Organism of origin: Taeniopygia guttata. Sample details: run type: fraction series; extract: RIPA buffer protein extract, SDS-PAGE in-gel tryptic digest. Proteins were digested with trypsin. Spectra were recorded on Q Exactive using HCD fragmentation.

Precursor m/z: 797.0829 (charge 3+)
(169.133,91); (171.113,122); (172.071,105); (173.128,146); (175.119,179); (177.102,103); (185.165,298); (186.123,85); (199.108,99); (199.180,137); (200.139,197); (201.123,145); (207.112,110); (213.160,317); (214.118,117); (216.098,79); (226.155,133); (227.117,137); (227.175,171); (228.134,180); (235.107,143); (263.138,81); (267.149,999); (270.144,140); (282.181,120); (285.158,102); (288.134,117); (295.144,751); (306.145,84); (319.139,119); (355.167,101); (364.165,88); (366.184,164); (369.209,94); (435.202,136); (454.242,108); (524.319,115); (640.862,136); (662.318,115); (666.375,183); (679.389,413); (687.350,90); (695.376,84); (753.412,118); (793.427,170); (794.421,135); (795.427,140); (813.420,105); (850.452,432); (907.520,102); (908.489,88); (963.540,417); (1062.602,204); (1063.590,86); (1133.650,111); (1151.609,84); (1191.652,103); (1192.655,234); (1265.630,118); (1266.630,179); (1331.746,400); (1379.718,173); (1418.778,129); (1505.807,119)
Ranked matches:
  FFASFGNLSSPTAVLGNPKVQAH, probability 99%
Elemental formula: C110H165N29O31; Theoretical neutral mass: 2388.2226 Da; Precursor error: +1.8 ppm; Neutral mass: 2388.227 Da; Termini: one end was not made by the enzyme
Ion assignments:
267.149	a2
295.144	b2
850.452	y8
963.540	y9
679.389	y6
1331.746	y13
213.160	internal VL
185.165	internal VL-CO
1062.602	y10
200.139	internal NL-CO
666.375	y13(2+)
228.134	internal NL
793.427	y7
366.184	b3
173.128	internal LS-CO
201.123	internal LS
235.107	internal SF
270.144	internal PTA
227.117	y2
435.202	b4-H2O
226.155	internal PK
1418.778	y14
171.113	internal AV
319.139	internal FGN
1505.807	y15
753.412	y15(2+)
288.134	internal FAS-H2O
524.319	internal PKVQA
1133.650	y11
207.112	internal SF-CO
454.242	y4
172.071	internal GN
285.158	internal GNL
199.108	internal PT
306.145	internal FAS